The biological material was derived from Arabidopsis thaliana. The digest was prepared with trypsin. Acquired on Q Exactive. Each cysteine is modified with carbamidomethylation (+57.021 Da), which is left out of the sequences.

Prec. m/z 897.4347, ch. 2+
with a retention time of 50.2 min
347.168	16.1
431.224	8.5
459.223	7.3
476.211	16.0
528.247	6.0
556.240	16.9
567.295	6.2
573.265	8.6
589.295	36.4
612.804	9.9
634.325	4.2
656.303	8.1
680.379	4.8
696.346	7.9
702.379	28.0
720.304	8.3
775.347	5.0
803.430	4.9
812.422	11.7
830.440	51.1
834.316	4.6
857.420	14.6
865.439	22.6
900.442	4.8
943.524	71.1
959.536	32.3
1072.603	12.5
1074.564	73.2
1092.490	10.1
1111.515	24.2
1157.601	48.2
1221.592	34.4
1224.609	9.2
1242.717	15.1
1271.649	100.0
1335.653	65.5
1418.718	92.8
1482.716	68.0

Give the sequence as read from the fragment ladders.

Neutral mass 1792.855 Da (precursor m/z 897.4347, 2+).

y ladder from the C-terminus, baseline water + proton = 19.018:
y ion 347.168: +328.150 = a gap, left open
y ion 476.211: +129.043 = E
y ion 589.295: +113.084 = L/I
y ion 702.379: +113.084 = L/I
y ion 830.440: +128.061 = Q
y ion 943.524: +113.084 = L/I
y ion 1074.564: +131.040 = M
y ion 1221.592: +147.028 = M(+15.99)
y ion 1335.653: +114.061 = N
y ion 1482.716: +147.063 = F
End of the y ladder to MH+: 311.15 = a gap, left open

The b series goes from the N-terminus, and its starting value is a proton (1.007):
b ion 459.223: +458.216 = a gap, left open
b ion 573.265: +114.042 = N
b ion 720.304: +147.039 = M(+15.99)
b ion 1092.490: +372.186 = a gap, left open

Partial sequence: <311.15>FNM[+15.9949]MLQLLE<328.150>. Read L as L or I.

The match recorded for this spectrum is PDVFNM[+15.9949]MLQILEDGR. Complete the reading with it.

311.15 = PDV (calculated 311.148)
328.150 = DGR (calculated 328.150)
The whole peptide comes to 1792.849 Da, against 1792.855 measured.

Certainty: 0.98
Peak identities: 347.168 y3+ | 459.223 b4+ | 476.211 y4+ | 556.240 b5-NH3+ | 573.265 b5+ | 589.295 y5+ | 656.303 b6-CH4SO+ | 702.379 y6+ | 720.304 b6+ | 812.422 y7-H2O+ | 830.440 y7+ | 834.316 b7-NH3+ | 865.439 parent-CH4SO++ | 943.524 y8+ | 1074.564 y9+ | 1092.490 b9+ | 1157.601 y10-CH4SO+ | 1221.592 y10+ | 1271.649 y11-CH4SO+ | 1335.653 y11+ | 1418.718 y12-CH4SO+ | 1482.716 y12+